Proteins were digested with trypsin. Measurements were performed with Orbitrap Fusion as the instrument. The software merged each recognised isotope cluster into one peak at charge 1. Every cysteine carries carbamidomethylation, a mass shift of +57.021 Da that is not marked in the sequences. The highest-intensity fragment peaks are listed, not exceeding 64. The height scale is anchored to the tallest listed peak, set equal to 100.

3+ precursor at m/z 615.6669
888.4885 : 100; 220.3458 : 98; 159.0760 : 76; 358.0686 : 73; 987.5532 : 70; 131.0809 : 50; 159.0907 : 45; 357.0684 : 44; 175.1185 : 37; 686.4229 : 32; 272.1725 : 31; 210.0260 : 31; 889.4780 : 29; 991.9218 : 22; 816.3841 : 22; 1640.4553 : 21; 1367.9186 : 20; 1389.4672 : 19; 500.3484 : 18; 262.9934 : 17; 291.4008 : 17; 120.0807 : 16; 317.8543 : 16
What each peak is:
  175.12 y1
  500.35 y4
  686.42 y5
  888.49 y7
  987.55 y8
  159.08 b2
  131.08 a2
  159.09 immonium W
Call: SAVTGNTQVVSDWLLVR - very likely
Mods: none; Chemical formula: C81H133N23O26; Calculated mass: 1843.9792 Da; Precursor error: -0.2 ppm; Share of listed intensity explained: 47%; Backbone bonds with an ion: 6 of 16